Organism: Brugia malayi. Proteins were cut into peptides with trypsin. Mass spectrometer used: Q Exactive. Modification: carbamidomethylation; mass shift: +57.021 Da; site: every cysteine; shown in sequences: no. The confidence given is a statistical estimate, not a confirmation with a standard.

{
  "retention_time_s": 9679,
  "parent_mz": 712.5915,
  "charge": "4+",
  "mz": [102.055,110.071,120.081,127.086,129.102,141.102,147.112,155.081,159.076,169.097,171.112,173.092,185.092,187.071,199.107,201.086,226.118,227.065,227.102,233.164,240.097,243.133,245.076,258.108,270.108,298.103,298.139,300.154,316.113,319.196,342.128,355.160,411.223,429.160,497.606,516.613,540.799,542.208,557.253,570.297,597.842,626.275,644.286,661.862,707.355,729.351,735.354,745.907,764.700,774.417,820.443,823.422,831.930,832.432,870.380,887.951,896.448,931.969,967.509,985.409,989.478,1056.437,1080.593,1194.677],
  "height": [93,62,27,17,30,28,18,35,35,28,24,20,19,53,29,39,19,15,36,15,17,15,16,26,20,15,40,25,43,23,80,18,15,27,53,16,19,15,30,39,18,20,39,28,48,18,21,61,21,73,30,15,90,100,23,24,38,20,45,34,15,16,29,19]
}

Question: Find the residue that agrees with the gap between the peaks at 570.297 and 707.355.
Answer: Measured gap 137.058 versus residue mass 137.059: a match to histidine (H).

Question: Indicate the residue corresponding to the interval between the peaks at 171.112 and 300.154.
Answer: Peak-to-peak difference 129.042; matches glutamate (E), residue mass 129.043.

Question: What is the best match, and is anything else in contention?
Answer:
  IGEEQSPEDAEDGPAELLFIHGGHTAK: 99%

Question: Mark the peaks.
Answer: 147.11: y1, 319.20: y3, 570.30: y6, 707.36: y7, 820.44: y8, 967.51: y9, 1080.59: y10, 540.80: y10 2+, 661.86: y12 2+, 745.91: y14 2+, 497.61: y14 3+, 774.42: y15 2+, 516.61: y15 3+, 831.93: y16 2+, 896.45: y17 2+, 931.97: y18 2+, 989.48: y19 2+, 735.35: y21 3+, 171.11: b2, 300.15: b3, 557.25: b5, 644.29: b6, 870.38: b8, 985.41: b9, 1056.44: b10, 129.10: y1-H2O, 823.42: y16-NH3 2+, 626.28: b6-H2O, 127.09: int. GP-CO, 141.10: int. PA-CO, 155.08: int. GP, 159.08: int. GE-CO, 169.10: int. PA, 173.09: int. TA, 185.09: int. SP, 187.07: int. GE, 199.11: int. PE-CO, 201.09: int. AE, 226.12: int. GPA, 227.07: int. ED-H2O, 227.10: int. PE, 240.10: int. EQ-H2O, 243.13: int. EL, 245.08: int. ED, 258.11: int. EQ, 270.11: int. DGP, 298.10: int. GEE-H2O, 298.14: int. PAE, 316.11: int. GEE, 342.13: int. PED, 355.16: int. GPAE, 411.22: int. PAEL, 429.16: int. SPED, 542.21: int. PEDAE, 102.06: immonium E, 110.07: immonium H, 120.08: immonium F, 832.43: y16 2+ isotope

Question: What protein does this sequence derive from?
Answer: Probable histone-binding protein lin-53 (bma-lin-53, A0A0K0IYK4), residues 345 to 371.